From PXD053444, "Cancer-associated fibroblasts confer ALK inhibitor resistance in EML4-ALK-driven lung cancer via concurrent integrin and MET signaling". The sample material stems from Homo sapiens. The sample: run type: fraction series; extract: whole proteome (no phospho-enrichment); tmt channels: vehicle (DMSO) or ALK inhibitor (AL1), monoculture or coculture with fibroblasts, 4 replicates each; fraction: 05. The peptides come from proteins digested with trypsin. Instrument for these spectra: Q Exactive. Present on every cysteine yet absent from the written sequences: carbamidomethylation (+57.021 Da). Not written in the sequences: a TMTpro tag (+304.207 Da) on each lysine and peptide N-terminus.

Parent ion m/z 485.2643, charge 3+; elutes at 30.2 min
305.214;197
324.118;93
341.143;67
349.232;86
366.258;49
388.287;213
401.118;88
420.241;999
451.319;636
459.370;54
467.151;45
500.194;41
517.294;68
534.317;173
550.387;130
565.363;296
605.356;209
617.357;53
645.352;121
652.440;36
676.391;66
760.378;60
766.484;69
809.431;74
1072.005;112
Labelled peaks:
451.319,y1
565.363,y2
809.431,y4
420.241,b1
517.294,b2
645.352,b3
760.378,b4
676.391,y3-H2O
617.357,a3
341.143,internal-PQD
305.214,tag ion
Top hit: DPQDENK - 0.99
Mods: only the fixed ones
Elemental formula: C49[13C]14H102N12[15N]4O22
Theoretical neutral mass: 1452.7706 Da
Precursor mass error: +0.3 ppm
Share of listed intensity explained: 65%
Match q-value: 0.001
Precursor neutral mass: 1452.771 Da